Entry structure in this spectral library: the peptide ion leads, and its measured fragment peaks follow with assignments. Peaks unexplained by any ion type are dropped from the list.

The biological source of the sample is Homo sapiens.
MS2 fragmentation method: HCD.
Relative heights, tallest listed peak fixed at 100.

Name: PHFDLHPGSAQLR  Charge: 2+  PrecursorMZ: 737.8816
110.071 / 12 H immonium
120.081 / 12 F immonium
175.119 / 15 y1
235.119 / 45 b2
251.150 / 10 int LH
497.216 / 15 b4
513.249 / 5 int HFDL
574.335 / 4 y5
582.304 / 5 a5
610.302 / 14 b5
631.351 / 13 y6
719.364 / 5 a6
728.406 / 100 y7
747.358 / 32 b6
865.459 / 21 y8
978.553 / 13 y9
1093.586 / 12 y10
1240.641 / 16 y11
Estimated probability: 99%

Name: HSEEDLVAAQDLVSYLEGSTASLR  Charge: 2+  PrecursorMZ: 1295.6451
110.073 / 20 H immonium
175.121 / 14 y1
225.100 / 31 b2
354.144 / 11 b3
375.239 / 10 y3
483.188 / 17 b4
547.326 / 11 y5
580.205 / 22 b5-H2O
598.216 / 61 b5
683.305 / 19 a6
691.378 / 47 y7
693.289 / 19 b6-H2O
711.300 / 64 b6
782.372 / 25 a7
792.358 / 21 b7-H2O
810.370 / 100 b7
820.423 / 29 y8
863.395 / 11 b8-H2O
881.408 / 55 b8
933.508 / 29 y9
952.445 / 39 b9
1080.502 / 24 b10
1096.576 / 22 y10
1183.606 / 75 y11
1195.535 / 23 b11
1282.680 / 28 y12
1287.143 / 86 precursor-NH3^2
1308.621 / 18 b12
1395.760 / 30 y13
1407.685 / 29 b13
1510.787 / 26 y14
1638.846 / 30 y15
1709.885 / 37 y16
1780.923 / 61 y17
1879.997 / 17 y18
Estimated probability: 99%

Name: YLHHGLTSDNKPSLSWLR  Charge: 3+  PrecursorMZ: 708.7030
175.119 / 8 y1
249.160 / 6 a2
275.127 / 6 int HH
414.214 / 15 b3
429.744 / 9 y7^2
550.817 / 5 y9^2
561.319 / 5 y4
616.656 / 10 y16^3
625.305 / 9 b11-NH3^2
633.823 / 5 b11^2
703.039 / 3 precursor-NH3^3
703.368 / 6 b6-H2O
721.388 / 4 b6
761.432 / 14 y6
787.419 / 14 y14^2
840.478 / 3 y7-H2O
855.951 / 16 y15^2
856.449 / 20 y15^2 M+1
858.482 / 100 y7
924.492 / 4 y16^2
986.581 / 4 y8
1024.477 / 9 b9
1100.631 / 3 y9
1138.527 / 9 b10
1266.633 / 3 b11
Estimated probability: 99%

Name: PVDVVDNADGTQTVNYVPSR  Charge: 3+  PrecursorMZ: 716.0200
169.133 / 51 a2
173.128 / 39 int TV-CO
175.119 / 16 y1
197.129 / 19 b2
201.123 / 10 int TV
212.103 / 17 int TQ-H2O
230.114 / 10 int TQ
312.154 / 45 b3
359.204 / 98 y3
383.229 / 11 a4
411.224 / 45 b4
458.271 / 42 y4
510.292 / 10 b5
621.337 / 50 y5
735.377 / 100 y6
834.447 / 40 y7
925.425 / 14 b9
Estimated probability: 99%